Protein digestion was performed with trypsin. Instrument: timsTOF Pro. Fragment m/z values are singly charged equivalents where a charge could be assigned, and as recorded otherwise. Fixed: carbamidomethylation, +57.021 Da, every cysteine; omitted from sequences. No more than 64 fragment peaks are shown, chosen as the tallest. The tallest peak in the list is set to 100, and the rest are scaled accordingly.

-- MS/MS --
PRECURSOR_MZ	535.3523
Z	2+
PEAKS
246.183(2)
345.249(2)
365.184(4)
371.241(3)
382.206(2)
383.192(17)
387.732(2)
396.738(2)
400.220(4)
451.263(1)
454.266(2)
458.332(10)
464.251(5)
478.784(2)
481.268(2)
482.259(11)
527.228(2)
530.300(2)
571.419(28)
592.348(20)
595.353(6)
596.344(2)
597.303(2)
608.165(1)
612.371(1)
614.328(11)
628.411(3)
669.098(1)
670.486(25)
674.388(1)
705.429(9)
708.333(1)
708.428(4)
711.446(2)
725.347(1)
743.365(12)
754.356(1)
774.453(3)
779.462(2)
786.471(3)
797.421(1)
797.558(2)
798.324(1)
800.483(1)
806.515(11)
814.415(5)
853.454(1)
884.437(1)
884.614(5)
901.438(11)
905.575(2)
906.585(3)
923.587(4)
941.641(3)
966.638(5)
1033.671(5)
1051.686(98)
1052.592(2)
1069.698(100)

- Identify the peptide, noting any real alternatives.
  QGK[hydroxyisobutyryl]VIIVVK (prob. 0.90)

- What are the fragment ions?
  246.183 -> y2; 345.249 -> y3; 382.206 -> b3-H2O; 383.192 -> b3-NH3; 400.220 -> b3; 458.332 -> y4; 481.268 -> b4-H2O; 482.259 -> b4-NH3; 571.419 -> y5; 595.353 -> b5-NH3; 612.371 -> b5; 670.486 -> y6; 708.428 -> b6-NH3; 806.515 -> b7-H2O; 884.614 -> y7; 905.575 -> b8-H2O; 923.587 -> b8; 941.641 -> y8; 1069.698 -> prec

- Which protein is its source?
  Trifunctional enzyme subunit alpha, mitochondrial (Hadha, Q8BMS1), residues 532 to 540.

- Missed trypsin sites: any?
  None present.